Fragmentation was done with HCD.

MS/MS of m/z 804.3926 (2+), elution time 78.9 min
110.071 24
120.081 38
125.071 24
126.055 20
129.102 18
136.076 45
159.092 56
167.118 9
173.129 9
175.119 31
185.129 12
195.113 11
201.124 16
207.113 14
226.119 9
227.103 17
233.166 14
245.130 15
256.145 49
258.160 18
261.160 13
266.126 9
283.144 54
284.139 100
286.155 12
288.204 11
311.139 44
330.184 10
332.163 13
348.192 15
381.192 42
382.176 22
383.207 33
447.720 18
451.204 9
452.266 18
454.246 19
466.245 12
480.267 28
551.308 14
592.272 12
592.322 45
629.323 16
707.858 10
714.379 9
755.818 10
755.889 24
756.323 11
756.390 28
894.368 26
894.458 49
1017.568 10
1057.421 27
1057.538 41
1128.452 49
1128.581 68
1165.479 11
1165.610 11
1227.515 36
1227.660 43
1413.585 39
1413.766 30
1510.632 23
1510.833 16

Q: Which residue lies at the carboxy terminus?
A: Arginine, i.e. R.

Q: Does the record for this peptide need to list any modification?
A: No modifications to list.

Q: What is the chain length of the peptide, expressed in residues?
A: 12 residues long.

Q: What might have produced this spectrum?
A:
1) PPWVAYHQYYQR (confidence 99%)

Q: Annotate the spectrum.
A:
m/z 175.12: y1
m/z 466.25: y3
m/z 447.72: y6^2+
m/z 195.11: b2
m/z 381.19: b3
m/z 480.27: b4
m/z 551.31: b5
m/z 714.38: b6
m/z 286.16: y2-NH3
m/z 167.12: a2
m/z 110.07: imm. H
m/z 136.08: imm. Y
m/z 159.09: imm. W

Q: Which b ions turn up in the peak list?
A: b2, b3, b4, b5 and b6.

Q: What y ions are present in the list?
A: y1, y3 and y6.

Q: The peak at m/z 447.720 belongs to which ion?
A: The peak at m/z 447.720 is y6^2+: the last 6 residues (HQYYQR), charge 2+.